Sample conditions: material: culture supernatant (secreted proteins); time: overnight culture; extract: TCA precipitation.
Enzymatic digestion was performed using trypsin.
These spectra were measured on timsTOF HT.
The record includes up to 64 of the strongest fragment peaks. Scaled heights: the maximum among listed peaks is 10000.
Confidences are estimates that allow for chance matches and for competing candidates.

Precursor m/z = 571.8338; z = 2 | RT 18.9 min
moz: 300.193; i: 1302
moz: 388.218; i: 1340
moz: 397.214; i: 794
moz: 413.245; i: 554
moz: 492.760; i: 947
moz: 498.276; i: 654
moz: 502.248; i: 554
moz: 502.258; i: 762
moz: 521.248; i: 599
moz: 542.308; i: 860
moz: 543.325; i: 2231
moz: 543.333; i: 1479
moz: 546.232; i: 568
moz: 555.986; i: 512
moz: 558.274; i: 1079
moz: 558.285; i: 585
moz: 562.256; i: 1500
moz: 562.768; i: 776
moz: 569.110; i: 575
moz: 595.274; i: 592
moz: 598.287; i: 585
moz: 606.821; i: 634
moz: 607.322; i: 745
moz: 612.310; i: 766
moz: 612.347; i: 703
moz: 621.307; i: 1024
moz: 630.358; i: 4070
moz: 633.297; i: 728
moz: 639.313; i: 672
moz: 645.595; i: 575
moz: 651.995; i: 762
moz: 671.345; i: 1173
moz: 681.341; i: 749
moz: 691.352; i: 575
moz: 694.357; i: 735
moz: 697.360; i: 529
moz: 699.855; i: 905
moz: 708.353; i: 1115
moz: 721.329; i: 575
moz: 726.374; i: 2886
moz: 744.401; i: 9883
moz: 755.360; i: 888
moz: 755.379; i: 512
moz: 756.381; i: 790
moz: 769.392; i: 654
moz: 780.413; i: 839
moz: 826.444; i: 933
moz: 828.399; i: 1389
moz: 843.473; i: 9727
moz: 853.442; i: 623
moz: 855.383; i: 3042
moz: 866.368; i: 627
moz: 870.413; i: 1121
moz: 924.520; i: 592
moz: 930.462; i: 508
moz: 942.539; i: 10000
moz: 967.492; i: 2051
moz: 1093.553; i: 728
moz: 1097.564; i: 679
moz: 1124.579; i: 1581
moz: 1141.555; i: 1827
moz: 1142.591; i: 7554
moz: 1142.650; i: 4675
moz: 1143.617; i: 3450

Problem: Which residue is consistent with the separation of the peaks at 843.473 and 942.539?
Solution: Here the gap is 99.066, a match for valine (V) with its residue mass of 99.068.

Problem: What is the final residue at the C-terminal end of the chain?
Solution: It is lysine (K).

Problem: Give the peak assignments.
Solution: y5 at 543.33, y6 at 630.36, y7 at 744.40, y8 at 843.47, y9 at 942.54, b3 at 300.19, y6-H2O at 612.35, y8-NH3 at 826.44, y9-H2O at 924.52, parent at 1142.65

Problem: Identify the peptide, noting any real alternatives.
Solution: SIVVNSPNGKK
Probability correct: 99%
Next best: none

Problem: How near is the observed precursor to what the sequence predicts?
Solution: Calc. m/z 571.8300, error +6.6 ppm.

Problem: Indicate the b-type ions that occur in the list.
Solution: b3.